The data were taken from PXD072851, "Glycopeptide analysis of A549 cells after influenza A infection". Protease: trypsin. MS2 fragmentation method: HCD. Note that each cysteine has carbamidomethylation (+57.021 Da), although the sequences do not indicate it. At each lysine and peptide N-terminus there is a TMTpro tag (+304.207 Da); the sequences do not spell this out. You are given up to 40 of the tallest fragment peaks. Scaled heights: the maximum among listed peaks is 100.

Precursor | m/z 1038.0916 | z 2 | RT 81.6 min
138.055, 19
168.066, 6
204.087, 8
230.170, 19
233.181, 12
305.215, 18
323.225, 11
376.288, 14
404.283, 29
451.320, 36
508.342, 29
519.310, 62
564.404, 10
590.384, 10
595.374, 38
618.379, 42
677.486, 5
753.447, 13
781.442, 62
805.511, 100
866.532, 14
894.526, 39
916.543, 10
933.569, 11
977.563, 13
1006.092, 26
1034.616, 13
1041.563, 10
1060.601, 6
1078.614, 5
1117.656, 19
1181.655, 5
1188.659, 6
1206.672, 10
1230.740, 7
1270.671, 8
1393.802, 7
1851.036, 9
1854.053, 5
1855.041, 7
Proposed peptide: VDVYIM(ox)TQPLSGK
Estimated probability: 99%
Modifications: oxidation on M6; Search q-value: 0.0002; Source protein: Membrane-associated phosphatidylinositol transfer protein 1 (PITPNM1, O00562); Organism: Homo sapiens; Residues whose order the peaks leave open: P9-L10
Fragment assignments: y1 451.320 | y2 508.342 | y3 595.374 | y5 805.511 | y6 933.569 | y7 1034.616 | y8 1181.655 | b1 404.283 | b2 519.310 | b3 618.379 | b4 781.442 | b5 894.526 | b6 1041.563 | b8 1270.671 | y6-NH3 916.543 | y8-CH4SO 1117.656 | y9-CH4SO 1230.740 | y10-CH4SO 1393.802 | b6-CH4SO 977.563 | b7-CH4SO 1078.614 | b8-CH4SO 1206.672 | a1 376.288 | a3 590.384 | a4 753.447 | a5 866.532 | precursor-CH4SO^2 1006.092 | whole tag 305.215